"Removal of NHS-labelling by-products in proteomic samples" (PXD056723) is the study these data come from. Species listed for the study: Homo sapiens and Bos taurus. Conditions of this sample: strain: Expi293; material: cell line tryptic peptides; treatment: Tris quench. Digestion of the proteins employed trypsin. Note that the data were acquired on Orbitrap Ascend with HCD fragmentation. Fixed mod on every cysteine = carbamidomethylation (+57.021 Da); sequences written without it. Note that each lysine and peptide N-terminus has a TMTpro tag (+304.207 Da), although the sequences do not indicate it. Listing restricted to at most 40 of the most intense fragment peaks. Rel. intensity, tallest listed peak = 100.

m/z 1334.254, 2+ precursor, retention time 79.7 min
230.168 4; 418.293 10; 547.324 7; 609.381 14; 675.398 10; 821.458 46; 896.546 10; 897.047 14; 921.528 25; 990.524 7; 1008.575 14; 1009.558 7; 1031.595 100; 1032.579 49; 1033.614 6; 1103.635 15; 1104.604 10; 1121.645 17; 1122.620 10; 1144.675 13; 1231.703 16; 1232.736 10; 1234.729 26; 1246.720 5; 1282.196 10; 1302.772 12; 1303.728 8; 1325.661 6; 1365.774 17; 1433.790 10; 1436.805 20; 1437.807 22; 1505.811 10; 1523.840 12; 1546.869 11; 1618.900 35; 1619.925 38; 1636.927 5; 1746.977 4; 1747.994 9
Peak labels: {"609.381": "y3 +KAS", "821.458": "y5 +PD", "1031.595": "y7 +PL", "1144.675": "y8 +I", "1231.703": "y9 +S", "1302.772": "y10 +A", "1433.790": "y11 +M", "1546.869": "y12 +L", "1746.977": "y14 +SI", "418.293": "b1 +L", "675.398": "b3 +EQ", "921.528": "b5 +FV", "1008.575": "b6 +S", "1121.645": "b7 +I", "1234.729": "b8 +L", "1365.774": "b9 +M", "1436.805": "b10 +A", "1523.840": "b11 +S", "1636.927": "b12 +I", "1103.635": "b7-H2O", "1104.604": "b7-NH3", "1505.811": "b11-H2O", "1618.900": "b12-H2O", "1619.925": "b12-NH3", "1437.807": "b10 isotope"}
First choice: LEQFVSILMASIPLPDKAS
Estimated confidence: 99%
Mods: only the fixed ones
Monoisotopic mass: 2666.5214 Da
Cleavages seen: 12 of 18
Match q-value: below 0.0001
Neutral mass: 2666.493 Da